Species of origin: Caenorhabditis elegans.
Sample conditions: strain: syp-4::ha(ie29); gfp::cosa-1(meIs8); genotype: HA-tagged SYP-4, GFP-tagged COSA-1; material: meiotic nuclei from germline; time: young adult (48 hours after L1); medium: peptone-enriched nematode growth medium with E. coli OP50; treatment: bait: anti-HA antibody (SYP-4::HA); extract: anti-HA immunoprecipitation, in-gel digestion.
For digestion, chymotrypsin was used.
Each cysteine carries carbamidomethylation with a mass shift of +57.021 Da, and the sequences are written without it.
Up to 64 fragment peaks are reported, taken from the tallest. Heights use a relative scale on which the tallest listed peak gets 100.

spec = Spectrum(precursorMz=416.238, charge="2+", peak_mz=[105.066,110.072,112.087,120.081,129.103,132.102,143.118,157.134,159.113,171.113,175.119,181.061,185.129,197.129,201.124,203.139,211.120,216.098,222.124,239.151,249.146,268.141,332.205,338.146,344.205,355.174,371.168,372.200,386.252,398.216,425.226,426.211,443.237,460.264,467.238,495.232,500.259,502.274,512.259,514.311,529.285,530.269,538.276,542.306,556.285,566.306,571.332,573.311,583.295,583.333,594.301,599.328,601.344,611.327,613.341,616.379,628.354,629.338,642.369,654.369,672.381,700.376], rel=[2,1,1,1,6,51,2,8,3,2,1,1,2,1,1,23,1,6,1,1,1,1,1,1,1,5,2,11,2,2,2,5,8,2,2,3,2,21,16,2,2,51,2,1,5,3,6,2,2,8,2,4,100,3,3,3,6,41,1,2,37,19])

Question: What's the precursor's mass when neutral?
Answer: Multiplying (m/z − 1.00728) by 2 gives a neutral mass of 830.461 Da.

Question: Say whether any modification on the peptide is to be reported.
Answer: No, none to report.

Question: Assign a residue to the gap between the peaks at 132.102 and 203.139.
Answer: The match is alanine (A): gap 71.037, residue mass 71.037.

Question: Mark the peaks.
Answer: {"112.087": "imm R-NH3", "132.102": "y1+", "143.118": "internal-VA-CO", "171.113": "internal-VA", "185.129": "y2-H2O+", "203.139": "y2+", "216.098": "b2+", "222.124": "b4++", "344.205": "a3+", "355.174": "b3-NH3+", "372.200": "b3+", "425.226": "b4-H2O+", "426.211": "b4-NH3+", "443.237": "b4+", "502.274": "a5+", "512.259": "b5-H2O+", "530.269": "b5+", "601.344": "a6+", "611.327": "b6-H2O+", "616.379": "y6+", "629.338": "b6+", "672.381": "a7+", "700.376": "b7+"}

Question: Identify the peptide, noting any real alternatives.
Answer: SQRASVAL
Assignment confidence: 99%
Not ruled out: none found